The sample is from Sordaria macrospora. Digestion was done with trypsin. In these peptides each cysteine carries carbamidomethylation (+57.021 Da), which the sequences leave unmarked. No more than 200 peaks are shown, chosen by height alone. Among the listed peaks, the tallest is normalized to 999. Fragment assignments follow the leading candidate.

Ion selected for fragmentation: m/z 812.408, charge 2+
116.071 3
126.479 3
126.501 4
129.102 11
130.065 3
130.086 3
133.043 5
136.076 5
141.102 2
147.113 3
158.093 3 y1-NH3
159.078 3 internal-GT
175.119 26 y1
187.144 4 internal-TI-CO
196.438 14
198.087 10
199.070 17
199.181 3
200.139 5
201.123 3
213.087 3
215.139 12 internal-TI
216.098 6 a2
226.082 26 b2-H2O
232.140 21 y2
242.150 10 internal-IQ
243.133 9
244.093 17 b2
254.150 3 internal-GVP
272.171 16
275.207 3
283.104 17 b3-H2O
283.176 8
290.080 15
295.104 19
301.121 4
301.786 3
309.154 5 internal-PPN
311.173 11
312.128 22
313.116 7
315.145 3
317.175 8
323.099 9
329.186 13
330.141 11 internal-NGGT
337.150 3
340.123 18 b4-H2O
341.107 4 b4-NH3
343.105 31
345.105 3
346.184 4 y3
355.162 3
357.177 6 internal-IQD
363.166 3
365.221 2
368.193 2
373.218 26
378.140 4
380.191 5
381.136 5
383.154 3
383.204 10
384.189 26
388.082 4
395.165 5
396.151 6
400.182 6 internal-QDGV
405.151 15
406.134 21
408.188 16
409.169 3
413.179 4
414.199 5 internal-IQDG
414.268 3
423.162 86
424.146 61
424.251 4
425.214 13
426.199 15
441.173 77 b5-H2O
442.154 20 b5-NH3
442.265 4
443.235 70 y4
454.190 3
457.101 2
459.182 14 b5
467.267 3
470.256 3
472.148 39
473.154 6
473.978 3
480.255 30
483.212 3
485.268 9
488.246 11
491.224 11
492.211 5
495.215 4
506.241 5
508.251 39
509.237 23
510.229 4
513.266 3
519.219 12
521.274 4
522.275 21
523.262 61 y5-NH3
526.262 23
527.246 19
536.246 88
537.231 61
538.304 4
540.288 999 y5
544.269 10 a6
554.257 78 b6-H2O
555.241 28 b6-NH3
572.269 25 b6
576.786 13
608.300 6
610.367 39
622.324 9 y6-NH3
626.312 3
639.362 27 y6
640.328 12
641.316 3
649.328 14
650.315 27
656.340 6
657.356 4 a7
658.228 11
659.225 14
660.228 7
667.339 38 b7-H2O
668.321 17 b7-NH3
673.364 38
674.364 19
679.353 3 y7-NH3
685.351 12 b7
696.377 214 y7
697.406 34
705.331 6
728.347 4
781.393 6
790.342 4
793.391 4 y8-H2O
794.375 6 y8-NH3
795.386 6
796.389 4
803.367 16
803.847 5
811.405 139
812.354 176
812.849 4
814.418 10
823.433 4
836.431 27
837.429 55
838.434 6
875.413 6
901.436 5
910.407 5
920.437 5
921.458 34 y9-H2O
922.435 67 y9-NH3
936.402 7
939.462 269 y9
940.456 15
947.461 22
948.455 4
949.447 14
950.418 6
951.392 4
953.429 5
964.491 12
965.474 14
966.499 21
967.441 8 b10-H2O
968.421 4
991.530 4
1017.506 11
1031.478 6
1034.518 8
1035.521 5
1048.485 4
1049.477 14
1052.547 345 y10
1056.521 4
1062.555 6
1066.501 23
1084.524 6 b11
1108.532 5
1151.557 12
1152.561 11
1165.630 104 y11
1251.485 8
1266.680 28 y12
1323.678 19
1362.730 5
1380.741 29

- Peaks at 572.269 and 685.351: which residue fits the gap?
  Gap: 113.082 | Match: leucine or isoleucine (L/I) | Residue mass: 113.084

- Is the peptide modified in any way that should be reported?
  Negative.

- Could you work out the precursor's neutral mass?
  That works out to 1622.801 Da: (m/z − 1.00728) × 2.

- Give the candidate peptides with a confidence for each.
  ENGGTIIQDGVPPNGR - 0.99

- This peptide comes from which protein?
  Catechol dioxygenase (SMACR_00655, A0A8S8ZV27), residues 121 to 136.

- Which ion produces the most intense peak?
  Peak at m/z 540.288, assigned y5: the last 5 residues (PPNGR), charge 1+.

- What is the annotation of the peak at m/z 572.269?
  What appears at m/z 572.269 is b6, namely the first 6 residues (ENGGTI), charge 1+.

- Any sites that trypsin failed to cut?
  There are none.